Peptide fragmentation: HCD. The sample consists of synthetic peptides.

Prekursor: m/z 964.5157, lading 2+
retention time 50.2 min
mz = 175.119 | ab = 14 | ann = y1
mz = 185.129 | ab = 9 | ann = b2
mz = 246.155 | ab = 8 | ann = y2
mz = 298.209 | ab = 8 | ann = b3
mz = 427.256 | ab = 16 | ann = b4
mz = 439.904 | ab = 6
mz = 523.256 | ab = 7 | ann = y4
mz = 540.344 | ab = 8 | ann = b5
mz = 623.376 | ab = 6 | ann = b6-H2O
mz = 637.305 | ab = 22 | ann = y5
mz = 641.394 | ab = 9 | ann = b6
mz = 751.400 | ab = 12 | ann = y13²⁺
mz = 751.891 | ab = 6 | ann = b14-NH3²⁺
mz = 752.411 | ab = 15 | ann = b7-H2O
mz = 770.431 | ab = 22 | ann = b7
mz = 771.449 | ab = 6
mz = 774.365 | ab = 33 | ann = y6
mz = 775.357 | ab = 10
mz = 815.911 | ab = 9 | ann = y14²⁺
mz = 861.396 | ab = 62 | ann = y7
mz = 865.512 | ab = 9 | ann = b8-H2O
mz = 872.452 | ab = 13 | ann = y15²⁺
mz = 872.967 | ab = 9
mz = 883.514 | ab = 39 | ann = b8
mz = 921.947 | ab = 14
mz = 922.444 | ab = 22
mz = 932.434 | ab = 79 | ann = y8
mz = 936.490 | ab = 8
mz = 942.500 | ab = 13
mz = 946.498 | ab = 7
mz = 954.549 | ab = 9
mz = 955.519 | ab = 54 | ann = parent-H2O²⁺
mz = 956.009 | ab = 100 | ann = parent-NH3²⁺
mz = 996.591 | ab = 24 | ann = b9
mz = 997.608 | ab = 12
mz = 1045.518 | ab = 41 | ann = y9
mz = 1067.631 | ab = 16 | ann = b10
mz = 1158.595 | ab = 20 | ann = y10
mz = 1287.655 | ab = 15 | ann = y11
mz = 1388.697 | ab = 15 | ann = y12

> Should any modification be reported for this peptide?
Modifications to report: none.

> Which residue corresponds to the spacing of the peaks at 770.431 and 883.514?
The gap comes to 113.083. The residue that fits is leucine or isoleucine (L/I), residue mass 113.084.

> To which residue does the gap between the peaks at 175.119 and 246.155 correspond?
Spacing 71.036 -> alanine (A), residue mass 71.037.

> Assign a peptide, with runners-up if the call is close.
ALLELTELLASHNNYAR
Chance of being right: 99%

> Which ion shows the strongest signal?
Ion: parent-NH3²⁺. m/z: 956.009. Corresponds to the whole peptide after loss of ammonia.